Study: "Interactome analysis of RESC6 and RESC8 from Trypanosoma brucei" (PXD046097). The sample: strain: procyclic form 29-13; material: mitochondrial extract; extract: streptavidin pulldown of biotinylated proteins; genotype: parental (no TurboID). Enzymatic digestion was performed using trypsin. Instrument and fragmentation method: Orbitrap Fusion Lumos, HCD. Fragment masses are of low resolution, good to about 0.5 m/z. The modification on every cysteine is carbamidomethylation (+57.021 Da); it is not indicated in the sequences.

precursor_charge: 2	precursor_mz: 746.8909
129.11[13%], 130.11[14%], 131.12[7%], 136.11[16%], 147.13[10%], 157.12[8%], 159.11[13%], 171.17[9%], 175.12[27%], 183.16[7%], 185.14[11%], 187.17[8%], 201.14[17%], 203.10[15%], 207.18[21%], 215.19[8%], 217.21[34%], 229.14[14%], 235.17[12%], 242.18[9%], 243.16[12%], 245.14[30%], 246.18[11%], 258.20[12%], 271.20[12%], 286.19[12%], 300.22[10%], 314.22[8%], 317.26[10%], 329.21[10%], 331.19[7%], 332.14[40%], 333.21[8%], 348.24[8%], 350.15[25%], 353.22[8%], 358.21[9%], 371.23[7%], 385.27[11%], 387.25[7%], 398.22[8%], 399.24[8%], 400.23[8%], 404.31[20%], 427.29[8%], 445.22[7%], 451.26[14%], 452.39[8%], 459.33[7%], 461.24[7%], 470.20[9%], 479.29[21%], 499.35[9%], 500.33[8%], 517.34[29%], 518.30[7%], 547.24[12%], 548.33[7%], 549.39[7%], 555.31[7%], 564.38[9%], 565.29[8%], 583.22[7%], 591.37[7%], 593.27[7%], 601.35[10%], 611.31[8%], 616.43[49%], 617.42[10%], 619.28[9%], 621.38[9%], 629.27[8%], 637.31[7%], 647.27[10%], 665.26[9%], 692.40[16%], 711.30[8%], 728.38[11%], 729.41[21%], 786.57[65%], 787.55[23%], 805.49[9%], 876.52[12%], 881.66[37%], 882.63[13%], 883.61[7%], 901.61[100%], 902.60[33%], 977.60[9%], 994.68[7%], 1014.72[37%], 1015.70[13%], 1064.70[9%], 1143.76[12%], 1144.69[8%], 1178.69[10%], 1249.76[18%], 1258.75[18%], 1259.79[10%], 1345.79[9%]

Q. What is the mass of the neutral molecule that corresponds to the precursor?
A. It comes to 1491.767 Da, via (m/z − 1.00728) × 2.

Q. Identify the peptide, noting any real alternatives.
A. FSDEIDGIVLSAAR
Match probability: 99%

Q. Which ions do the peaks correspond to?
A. y9 = 901.61; y8 = 786.57; y6 = 616.43; b3-H2O = 332.14; y10 = 1014.72; b2-H2O = 217.21; y9 iso1 = 902.60; y5 = 517.34; y1 = 175.12; b3 = 350.15; y8 iso1 = 787.55; y7 = 729.41; a2 = 207.18; b4 = 479.29; y4 = 404.31; y12 = 1258.75; a4 = 451.26; y10 iso1 = 1015.70; y11 = 1143.76; b2 = 235.17; y6 iso1 = 617.42; y3-NH3 = 300.22; y3 = 317.26; y12 iso1 = 1259.79; y13 = 1345.79; a5 = 564.38; y1-H2O = 157.12; y11 iso1 = 1144.69; y5 iso1 = 518.30; y4-NH3 = 387.25; b4-H2O = 461.24

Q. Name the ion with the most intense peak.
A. Assignment for m/z 901.61: y9, i.e. the last 9 residues (DGIVLSAAR), charge 1+.

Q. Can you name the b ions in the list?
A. b2, b3 and b4.